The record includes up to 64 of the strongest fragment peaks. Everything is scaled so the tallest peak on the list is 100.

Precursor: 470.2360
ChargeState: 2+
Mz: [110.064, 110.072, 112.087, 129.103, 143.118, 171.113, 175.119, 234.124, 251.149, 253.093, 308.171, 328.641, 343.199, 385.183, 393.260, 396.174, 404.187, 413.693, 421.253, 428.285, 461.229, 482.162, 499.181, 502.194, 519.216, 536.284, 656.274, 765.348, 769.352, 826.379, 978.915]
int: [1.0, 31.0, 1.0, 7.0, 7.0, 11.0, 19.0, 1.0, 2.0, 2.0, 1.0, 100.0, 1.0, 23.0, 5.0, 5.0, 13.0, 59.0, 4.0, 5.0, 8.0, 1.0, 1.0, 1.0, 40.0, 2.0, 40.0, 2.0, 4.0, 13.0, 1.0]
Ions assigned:
175.119 → y1 +R
404.187 → y3 +ND
519.216 → y4 +D
656.274 → y5 +H
328.641 → y5²⁺
769.352 → y6 +L
385.183 → y6²⁺
826.379 → y7 +G
413.693 → y7²⁺
171.113 → b2 +LG
421.253 → b4 +LH
536.284 → b5 +D
765.348 → b7 +ND
502.194 → y4-NH3
143.118 → a2
393.260 → a4
461.229 → precursor-H2O²⁺
251.149 → int(LH)
253.093 → int(HD)
308.171 → int(GLH)
482.162 → int(HDND)
110.072 → imm(H)
112.087 → imm(R-NH3)
Possible sequences:
#1 LGLHDNDR 0.99
Mods: none
Formula: C38H62N14O14
Monoisotopic mass: 938.4570 Da
Cleavages seen: 6 of 7
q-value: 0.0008
Neutral mass: 938.457 Da
Specificity: one end was not made by the enzyme
Order taken from the database: N6-D7

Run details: The sample originates from Mus musculus. Enzyme used for proteolysis: trypsin. The measurements were made on Q Exactive.